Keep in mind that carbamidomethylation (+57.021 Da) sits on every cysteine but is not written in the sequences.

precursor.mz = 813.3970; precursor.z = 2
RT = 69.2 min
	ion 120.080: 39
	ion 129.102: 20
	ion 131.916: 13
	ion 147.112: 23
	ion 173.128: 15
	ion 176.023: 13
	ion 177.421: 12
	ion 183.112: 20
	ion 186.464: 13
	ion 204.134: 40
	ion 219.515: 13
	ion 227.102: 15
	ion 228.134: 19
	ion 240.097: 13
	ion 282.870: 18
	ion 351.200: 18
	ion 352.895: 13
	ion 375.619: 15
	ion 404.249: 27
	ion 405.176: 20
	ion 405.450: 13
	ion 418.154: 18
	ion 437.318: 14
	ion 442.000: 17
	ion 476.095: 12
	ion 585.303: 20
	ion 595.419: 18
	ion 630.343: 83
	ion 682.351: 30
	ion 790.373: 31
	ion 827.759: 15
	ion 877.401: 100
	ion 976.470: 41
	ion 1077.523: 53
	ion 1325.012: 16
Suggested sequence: GAVSSFTVSCPESIGK, probability 0.99
Calculated mass: 1624.7767 Da | Share of listed intensity explained: 57% | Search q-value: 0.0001
Fragment ions: y8+ (877.401), y6+ (630.343), y10+ (1077.523), y9+ (976.470), y2+ (204.134), imm. F (120.080), y7+ (790.373), y4+ (404.249), y1+ (147.112), y1-H2O+ (129.102), b3+ (228.134), internal PE (227.102)

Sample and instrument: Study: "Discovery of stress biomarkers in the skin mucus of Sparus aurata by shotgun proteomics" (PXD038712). Sample organism: Sparus aurata. Digestion: trypsin. Instrument: Q Exactive.